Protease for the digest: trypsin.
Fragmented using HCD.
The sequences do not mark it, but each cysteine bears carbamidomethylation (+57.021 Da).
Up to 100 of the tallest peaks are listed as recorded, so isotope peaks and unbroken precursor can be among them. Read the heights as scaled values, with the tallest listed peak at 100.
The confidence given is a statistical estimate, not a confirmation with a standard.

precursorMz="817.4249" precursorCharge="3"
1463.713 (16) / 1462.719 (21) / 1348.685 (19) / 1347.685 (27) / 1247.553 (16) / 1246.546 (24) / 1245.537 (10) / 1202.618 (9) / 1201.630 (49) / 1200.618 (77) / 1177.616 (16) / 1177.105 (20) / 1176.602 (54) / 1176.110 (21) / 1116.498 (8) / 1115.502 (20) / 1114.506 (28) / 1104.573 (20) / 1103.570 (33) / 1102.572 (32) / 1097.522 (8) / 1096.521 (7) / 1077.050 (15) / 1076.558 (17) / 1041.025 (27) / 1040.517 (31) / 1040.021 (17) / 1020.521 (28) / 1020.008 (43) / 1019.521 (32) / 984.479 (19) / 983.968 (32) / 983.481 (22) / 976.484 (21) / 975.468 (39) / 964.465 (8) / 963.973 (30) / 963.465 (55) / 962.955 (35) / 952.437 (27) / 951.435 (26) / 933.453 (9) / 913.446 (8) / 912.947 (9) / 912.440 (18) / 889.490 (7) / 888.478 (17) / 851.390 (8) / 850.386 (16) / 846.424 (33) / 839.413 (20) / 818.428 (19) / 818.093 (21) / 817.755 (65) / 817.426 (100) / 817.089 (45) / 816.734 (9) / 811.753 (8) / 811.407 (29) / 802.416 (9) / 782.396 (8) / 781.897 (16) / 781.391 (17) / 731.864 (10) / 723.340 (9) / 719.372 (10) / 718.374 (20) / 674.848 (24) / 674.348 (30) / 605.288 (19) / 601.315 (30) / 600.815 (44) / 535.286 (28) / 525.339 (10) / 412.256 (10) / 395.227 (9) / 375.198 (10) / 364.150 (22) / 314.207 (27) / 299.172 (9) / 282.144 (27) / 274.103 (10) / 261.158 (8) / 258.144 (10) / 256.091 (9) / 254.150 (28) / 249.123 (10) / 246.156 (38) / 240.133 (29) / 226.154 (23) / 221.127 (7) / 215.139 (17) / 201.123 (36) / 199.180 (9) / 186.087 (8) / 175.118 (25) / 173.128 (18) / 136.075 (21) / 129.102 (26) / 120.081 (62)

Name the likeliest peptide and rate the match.
#1 (+42.01)-GSLIITFDVDFPKEQLTEEAR [90%]

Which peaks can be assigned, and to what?
175.118 is y(1); 246.156 is y(2); 375.198 is y(3); 605.288 is y(5); 718.374 is y(6); 846.424 is y(7); 975.468 is y(8); 1200.618 is y(10); 600.815 is y(10)²⁺; 674.348 is y(11)²⁺; 1462.719 is y(12); 731.864 is y(12)²⁺; 781.391 is y(13)²⁺; 912.440 is y(15)²⁺; 962.955 is y(16)²⁺; 1019.521 is y(17)²⁺; 1176.110 is y(20)²⁺; 1103.570 is b(10); 1347.685 is b(12); 723.340 is y(12)-NH3²⁺; 282.144 is b(3)-H2O; 395.227 is b(4)-H2O; 811.407 is parent-H2O³⁺; 811.753 is parent-NH3³⁺; 173.128 is int SL-CO; 201.123 is int SL; 215.139 is int IT; 221.127 is int TF-CO; 226.154 is int PK; 240.133 is int KE-H2O; 249.123 is int TF; 258.144 is int KE; 314.207 is int SLI; 364.150 is int TFD; 120.081 is immonium F; 601.315 is y(10)²⁺ isotope; 674.848 is y(11)²⁺ isotope; 719.372 is y(6) isotope; 781.897 is y(13)²⁺ isotope; 782.396 is y(13)²⁺ 2nd isotope; 912.947 is y(15)²⁺ isotope; 913.446 is y(15)²⁺ 2nd isotope; 963.465 is y(16)²⁺ isotope; 963.973 is y(16)²⁺ 2nd isotope; 1104.573 is b(10) isotope; 1176.602 is y(20)²⁺ isotope; 1177.105 is y(20)²⁺ 2nd isotope; 1177.616 is y(20)²⁺ 3rd isotope; 1201.630 is y(10) isotope; 1348.685 is b(12) isotope; 1463.713 is y(12) isotope

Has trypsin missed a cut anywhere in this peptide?
The enzyme failed to cut after K13, giving a count of 1.

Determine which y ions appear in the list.
y1, y2, y3, y5, y6, y7, y8, y10, y11, y12, y13, y15, y16, y17 and y20.

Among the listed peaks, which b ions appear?
b10 and b12.